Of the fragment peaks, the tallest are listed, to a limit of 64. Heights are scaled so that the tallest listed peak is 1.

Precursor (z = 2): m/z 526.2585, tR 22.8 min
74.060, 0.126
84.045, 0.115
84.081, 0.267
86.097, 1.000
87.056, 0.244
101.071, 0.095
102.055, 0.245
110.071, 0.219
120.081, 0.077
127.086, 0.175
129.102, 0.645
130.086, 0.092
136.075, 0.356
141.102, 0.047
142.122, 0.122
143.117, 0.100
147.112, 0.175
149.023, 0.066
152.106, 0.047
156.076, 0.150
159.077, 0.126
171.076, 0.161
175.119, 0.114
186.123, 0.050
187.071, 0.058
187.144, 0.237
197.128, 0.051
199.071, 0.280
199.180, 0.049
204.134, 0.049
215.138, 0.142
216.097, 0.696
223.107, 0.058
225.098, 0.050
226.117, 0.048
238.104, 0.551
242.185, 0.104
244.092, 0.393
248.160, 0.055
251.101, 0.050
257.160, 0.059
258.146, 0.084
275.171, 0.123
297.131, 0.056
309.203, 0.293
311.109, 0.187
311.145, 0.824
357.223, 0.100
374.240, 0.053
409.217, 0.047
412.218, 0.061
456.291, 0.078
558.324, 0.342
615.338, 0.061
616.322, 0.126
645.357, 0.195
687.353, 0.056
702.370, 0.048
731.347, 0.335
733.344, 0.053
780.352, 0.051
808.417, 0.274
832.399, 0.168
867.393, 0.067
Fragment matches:
| m/z | ion |
|---|---|
| 147.112 | y1 +K |
| 275.171 | y2 +Q |
| 374.240 | y3 +V |
| 558.324 | y5 +PS |
| 645.357 | y6 +S |
| 808.417 | y7 +Y |
| 244.092 | b2 +(+57.02)-GE |
| 129.102 | y1-18 |
| 130.086 | y1-17 |
| 257.160 | y2-18 |
| 258.146 | y2-17 |
| 87.056 | a1 |
| 216.097 | a2 |
| 412.218 | int(PSVQ) |
| 84.045 | Imm-E-18 |
| 84.081 | Imm-K-17 |
| 101.071 | Imm-Q |
| 102.055 | Imm-E |
| 136.075 | Imm-Y |
Assignment: (+57.02)-GEYSPSVQK
Chance of being right: 0.65
Also possible: GE(+57.02)YSPSVQK (0.05)
Too few site-determining ions to place the modification firmly.
Neutral mass: 1050.502 Da

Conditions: Sample details: genotype: wild type; material: liver. The proteins were cleaved with trypsin. How were the ions fragmented? By HCD.